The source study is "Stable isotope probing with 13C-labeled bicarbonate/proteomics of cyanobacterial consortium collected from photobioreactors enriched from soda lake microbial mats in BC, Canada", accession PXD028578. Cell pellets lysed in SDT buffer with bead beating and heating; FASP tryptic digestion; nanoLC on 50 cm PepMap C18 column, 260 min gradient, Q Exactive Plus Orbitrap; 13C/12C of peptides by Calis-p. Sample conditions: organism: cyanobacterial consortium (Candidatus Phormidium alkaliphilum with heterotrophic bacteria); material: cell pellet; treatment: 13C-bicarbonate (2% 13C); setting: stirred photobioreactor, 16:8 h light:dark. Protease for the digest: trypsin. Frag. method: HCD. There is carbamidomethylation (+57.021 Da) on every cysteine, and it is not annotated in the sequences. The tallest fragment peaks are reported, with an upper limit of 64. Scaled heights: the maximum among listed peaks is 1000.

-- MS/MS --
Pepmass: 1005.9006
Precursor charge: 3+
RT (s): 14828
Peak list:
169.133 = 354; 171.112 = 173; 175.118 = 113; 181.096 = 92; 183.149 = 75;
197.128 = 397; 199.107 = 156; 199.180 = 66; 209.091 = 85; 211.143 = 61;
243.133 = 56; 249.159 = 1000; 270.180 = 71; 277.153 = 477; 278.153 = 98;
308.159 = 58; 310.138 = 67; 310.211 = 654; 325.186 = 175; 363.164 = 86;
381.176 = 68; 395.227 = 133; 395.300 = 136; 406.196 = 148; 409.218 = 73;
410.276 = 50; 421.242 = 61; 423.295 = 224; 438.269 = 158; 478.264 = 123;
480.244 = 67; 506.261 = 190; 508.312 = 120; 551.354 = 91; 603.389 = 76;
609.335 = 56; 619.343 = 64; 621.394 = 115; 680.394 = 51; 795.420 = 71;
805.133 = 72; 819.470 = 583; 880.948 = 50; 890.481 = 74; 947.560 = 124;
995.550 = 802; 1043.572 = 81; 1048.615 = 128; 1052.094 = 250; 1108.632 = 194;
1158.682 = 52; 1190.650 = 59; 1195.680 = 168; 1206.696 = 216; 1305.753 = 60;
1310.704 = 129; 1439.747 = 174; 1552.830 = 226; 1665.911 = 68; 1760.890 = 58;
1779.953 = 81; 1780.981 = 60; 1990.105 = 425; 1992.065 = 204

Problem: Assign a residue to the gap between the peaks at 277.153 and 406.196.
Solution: Delta = 129.043; match: glutamate (E) (residue mass 129.043).

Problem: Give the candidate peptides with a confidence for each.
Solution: YIEPTPVLLPINILEDFTKPLSLSFR
Est. probability: 0.99
Runners-up: none found

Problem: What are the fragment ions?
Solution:
- 175.118: y1
- 409.218: y3
- 609.335: y5
- 819.470: y7
- 947.560: y8
- 1048.615: y9
- 1195.680: y10
- 1310.704: y11
- 1439.747: y12
- 1552.830: y13
- 1665.911: y14
- 1779.953: y15
- 890.481: y15²⁺
- 1990.105: y17
- 995.550: y17²⁺
- 1052.094: y18²⁺
- 1108.632: y19²⁺
- 1206.696: y21²⁺
- 1305.753: y23²⁺
- 277.153: b2
- 406.196: b3
- 1043.572: y18-NH3²⁺
- 249.159: a2
- 169.133: internal PV-CO
- 171.112: internal PT-CO
- 181.096: internal PT-H2O
- 183.149: internal LP-CO
- 197.128: internal PV
- 199.107: internal PT
- 211.143: internal LP
- 243.133: internal IE
- 310.211: internal PVL
- 325.186: internal PIN
- 395.227: internal PTPV
- 423.295: internal PVLL
- 438.269: internal LPIN
- 508.312: internal PTPVL
- 551.354: internal PINIL
- 621.394: internal PTPVLL
- 680.394: internal PINILE

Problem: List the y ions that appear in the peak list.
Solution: y1, y3, y5, y7, y8, y9, y10, y11, y12, y13, y14, y15, y17, y18, y19, y21 and y23.